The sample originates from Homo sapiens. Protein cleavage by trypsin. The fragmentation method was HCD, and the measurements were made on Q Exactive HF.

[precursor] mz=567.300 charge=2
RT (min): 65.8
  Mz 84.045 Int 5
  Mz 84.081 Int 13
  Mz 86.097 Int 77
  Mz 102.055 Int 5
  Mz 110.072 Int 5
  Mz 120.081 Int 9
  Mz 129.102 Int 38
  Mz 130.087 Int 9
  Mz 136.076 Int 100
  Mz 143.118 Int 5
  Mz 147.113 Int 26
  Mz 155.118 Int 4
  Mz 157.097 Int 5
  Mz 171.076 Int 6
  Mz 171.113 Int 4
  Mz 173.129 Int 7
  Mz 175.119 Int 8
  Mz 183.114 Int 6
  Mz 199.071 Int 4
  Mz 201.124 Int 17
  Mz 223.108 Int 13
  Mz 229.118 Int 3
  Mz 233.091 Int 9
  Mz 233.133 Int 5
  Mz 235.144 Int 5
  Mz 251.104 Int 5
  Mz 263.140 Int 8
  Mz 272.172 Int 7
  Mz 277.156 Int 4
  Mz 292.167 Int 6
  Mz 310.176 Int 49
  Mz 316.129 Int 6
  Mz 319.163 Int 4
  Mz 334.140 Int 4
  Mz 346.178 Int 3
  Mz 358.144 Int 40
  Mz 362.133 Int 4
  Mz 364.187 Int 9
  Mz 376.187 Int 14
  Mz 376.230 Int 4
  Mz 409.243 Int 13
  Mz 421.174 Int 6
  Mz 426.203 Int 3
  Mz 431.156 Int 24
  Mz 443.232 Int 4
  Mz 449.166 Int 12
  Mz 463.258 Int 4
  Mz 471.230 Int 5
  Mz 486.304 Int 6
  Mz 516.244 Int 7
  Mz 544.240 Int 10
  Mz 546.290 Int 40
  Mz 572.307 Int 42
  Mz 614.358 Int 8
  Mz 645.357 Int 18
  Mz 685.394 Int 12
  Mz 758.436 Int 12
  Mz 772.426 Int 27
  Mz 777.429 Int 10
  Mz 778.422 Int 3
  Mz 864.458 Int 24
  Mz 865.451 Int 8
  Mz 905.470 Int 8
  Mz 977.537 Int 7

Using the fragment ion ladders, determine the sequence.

Precursor m/z = 567.300, charge = 2+, neutral mass = 1132.585 Da.

Reading the y ions from the C-terminus, with water plus a proton (19.018) as the start:
y1 147.113: +128.095 = K
y2 319.163: +172.050 = D(+57.02)
y3 376.187: +57.024 = G
y5 546.290: +170.103 = perhaps A + V, or G + L/I (order unknown)
y6 645.357: +99.067 = V
y7 758.436: +113.079 = L/I
y8 905.470: +147.034 = M(+15.99)
Delta (MH+ - last y): 228.12 = perhaps D + L/I, or E + V (order unknown)

So far the sequence reads {228.12}M[Oxidation]LV{170.103}GD[Carbamidomethyl]K, with masses in place of the unread parts. L stands for leucine or isoleucine, which have the same mass.

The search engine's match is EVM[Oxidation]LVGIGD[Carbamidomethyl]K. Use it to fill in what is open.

228.12 = EV (calculated 228.111)
170.103 = GI (calculated 170.106)
Its calculated mass is 1132.580 Da, and the precursor gives 1132.585.

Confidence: probable, 90%
Annotation: {"84.045": "immonium E-H2O", "84.081": "immonium K-NH3", "86.097": "immonium L/I", "102.055": "a1", "129.102": "y1-H2O", "130.087": "y1-NH3", "147.113": "y1", "201.124": "a2", "229.118": "b2", "319.163": "y2", "358.144": "b3-H2O", "376.187": "y3", "471.230": "b4-H2O", "546.290": "y5", "645.357": "y6", "758.436": "y7", "905.470": "y8"}